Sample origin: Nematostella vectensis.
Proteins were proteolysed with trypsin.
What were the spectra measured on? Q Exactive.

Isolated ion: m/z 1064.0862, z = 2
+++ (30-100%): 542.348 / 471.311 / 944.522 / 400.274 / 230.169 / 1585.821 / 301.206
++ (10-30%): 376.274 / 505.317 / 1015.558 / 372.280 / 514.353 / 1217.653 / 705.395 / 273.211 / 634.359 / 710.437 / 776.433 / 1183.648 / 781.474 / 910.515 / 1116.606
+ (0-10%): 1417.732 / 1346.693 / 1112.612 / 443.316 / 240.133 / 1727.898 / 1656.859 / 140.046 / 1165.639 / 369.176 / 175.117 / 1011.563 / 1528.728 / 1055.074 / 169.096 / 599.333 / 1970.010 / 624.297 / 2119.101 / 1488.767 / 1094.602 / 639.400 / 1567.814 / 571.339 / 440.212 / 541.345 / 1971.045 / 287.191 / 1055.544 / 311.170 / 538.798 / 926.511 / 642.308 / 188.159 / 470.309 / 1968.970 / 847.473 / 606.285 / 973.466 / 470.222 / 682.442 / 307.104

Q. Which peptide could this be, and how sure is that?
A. (tmt)-AVAAPAAETTAPAAAEEK(tmt)
Chance of being right: 0.99
Competing matches: none close

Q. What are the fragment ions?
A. 169.096 -> int. AP | 230.169 -> cleaved tag | 240.133 -> int. AAP | 273.211 -> a1 | 301.206 -> b1 | 311.170 -> int. AAPA | 369.176 -> int. PAAE | 372.280 -> a2 | 376.274 -> y1 | 400.274 -> b2 | 440.212 -> int. PAAAE | 443.316 -> a3 | 470.222 -> int. PAAET | 471.311 -> b3 | 505.317 -> y2 | 514.353 -> a4 | 542.348 -> b4 | 634.359 -> y3 | 639.400 -> b5 | 682.442 -> a6 | 705.395 -> y4 | 710.437 -> b6 | 776.433 -> y5 | 781.474 -> b7 | 847.473 -> y6 | 910.515 -> b8 | 926.511 -> y7-18 | 944.522 -> y7 | 1011.563 -> b9 | 1015.558 -> y8 | 1055.074 -> p-18^2+ | 1094.602 -> b10-18 | 1112.612 -> b10 | 1116.606 -> y9 | 1165.639 -> b11-18 | 1183.648 -> b11 | 1217.653 -> y10 | 1346.693 -> y11 | 1417.732 -> y12 | 1488.767 -> y13 | 1567.814 -> y14-18 | 1585.821 -> y14 | 1656.859 -> y15 | 1727.898 -> y16

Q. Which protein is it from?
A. 60S acidic ribosomal protein P0 (NEMVEDRAFT_v1g237425, A7SQ36), residues 276 to 293.